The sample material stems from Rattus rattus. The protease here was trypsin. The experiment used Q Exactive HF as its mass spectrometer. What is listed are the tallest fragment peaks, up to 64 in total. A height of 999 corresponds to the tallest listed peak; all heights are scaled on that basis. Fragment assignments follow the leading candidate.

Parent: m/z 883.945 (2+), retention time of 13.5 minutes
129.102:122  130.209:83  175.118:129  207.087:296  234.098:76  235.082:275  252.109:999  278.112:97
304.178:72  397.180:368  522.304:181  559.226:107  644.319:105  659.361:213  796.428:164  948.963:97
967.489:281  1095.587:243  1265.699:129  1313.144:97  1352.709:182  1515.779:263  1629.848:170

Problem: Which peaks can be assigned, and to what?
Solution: 175.118 = y1 +R; 522.304 = y4 +ALY; 659.361 = y5 +H; 796.428 = y6 +H; 967.489 = y8 +GN; 1095.587 = y9 +K; 1265.699 = y11 +GI; 1352.709 = y12 +S; 1515.779 = y13 +Y; 1629.848 = y14 +N; 252.109 = b2 +HN; 559.226 = b5 +YSG; 234.098 = b2-18; 235.082 = b2-17; 278.112 = internal-NY

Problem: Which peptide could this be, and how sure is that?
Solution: HNYSGIKGNHHALYR [99%]

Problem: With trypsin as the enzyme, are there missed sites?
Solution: Cleavage did not occur after K7; the total is 1.